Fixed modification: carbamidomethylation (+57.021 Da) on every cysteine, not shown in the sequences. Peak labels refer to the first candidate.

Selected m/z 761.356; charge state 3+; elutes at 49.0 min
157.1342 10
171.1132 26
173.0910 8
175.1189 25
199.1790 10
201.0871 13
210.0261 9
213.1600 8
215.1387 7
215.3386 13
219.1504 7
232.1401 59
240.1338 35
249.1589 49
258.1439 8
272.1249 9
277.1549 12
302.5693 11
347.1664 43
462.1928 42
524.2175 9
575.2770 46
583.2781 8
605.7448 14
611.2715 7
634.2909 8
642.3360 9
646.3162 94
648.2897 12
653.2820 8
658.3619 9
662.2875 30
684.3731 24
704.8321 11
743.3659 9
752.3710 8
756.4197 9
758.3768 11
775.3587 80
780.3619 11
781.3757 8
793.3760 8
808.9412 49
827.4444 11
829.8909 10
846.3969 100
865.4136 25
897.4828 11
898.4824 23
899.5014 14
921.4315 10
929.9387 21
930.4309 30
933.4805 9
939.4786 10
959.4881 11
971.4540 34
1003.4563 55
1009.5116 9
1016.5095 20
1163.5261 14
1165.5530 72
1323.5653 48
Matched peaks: y1 +R = 175.12; y2 +G = 232.14; y3 +D = 347.17; y4 +D = 462.19; y5 +I = 575.28; y6 +A = 646.32; y7 +E = 775.36; y8 +A = 846.40; y9 +L = 959.49; y10 +G = 1016.51; y15^2 = 829.89; y16^2 +A = 865.41; y17^2 +E = 929.94; y18^2 +M(ox) = 1003.46; b2 +LY = 277.15; b6 = 780.36; b11 = 1323.57; b11^2 = 662.29; y17-NH3^2 = 921.43; y18-CH4SO^2 = 971.45; b11-H2O^2 = 653.28; a2 = 249.16; a6 = 752.37; int GL = 171.11; int EA-CO = 173.09; int EA = 201.09; int AEA = 272.12
Rank 1: LYM(ox)EARPMEEGLAEAIDDGR, 99%
Modified residues: oxidation on M3
Monoisotopic mass: 2281.0355 Da
Backbone bonds with an ion: 15 of 19
Residues whose order the peaks leave open: L1-Y2, P7-E10

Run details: Enzymatic digestion was performed using trypsin. Which instrument? Q Exactive HF.